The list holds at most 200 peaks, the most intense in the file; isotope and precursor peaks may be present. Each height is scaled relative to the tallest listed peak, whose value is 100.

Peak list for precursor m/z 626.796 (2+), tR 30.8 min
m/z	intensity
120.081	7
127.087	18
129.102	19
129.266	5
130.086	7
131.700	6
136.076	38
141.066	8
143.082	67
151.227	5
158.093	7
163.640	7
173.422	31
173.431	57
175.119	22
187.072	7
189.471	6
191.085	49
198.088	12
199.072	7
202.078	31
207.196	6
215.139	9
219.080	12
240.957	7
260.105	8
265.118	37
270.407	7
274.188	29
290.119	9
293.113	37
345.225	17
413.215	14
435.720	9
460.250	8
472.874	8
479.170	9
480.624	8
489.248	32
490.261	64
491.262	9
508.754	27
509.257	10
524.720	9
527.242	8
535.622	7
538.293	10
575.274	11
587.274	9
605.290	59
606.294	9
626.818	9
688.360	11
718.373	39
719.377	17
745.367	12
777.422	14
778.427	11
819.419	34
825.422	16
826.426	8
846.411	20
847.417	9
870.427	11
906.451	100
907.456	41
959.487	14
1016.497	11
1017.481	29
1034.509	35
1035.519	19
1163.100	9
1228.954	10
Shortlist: {"SMQSTLDSEVR": "99%"}
Modifications: none
Calculated monoisotopic mass: 1251.5765 Da
Intensity explained: 46%
Specificity: one end was not made by the enzyme
Assigned peaks: 158.093 y1-NH3, 175.119 y1, 191.085 a2, 215.139 internal TL, 219.080 b2, 260.105 internal MQ, 274.188 y2, 490.261 y4, 491.262 y4 iso1, 508.754 y9-H2O²⁺, 509.257 y9-H2O²⁺ iso1, 587.274 y5-H2O, 605.290 y5, 606.294 y5 iso1, 718.373 y6, 719.377 y6 iso1, 819.419 y7, 906.451 y8, 907.456 y8 iso1, 1016.497 y9-H2O, 1017.481 y9-NH3, 1034.509 y9, 1035.519 y9 iso1

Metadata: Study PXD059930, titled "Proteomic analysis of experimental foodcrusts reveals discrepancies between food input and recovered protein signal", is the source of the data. Salmon, beef fat and beetroot were mixed in 20% steps (21 mixtures), cooked repeatedly in ceramic vessels and the charred foodcrust was sampled after the 1st, 5th and 9th cooking and after 52 days of burial. Proteomics tested how well the recovered proteins reflect the food input. This deposit holds a few food reference runs and a foodcrust run. Proteolytic enzyme: trypsin. Precursors were fragmented using HCD; instrument: Orbitrap Fusion.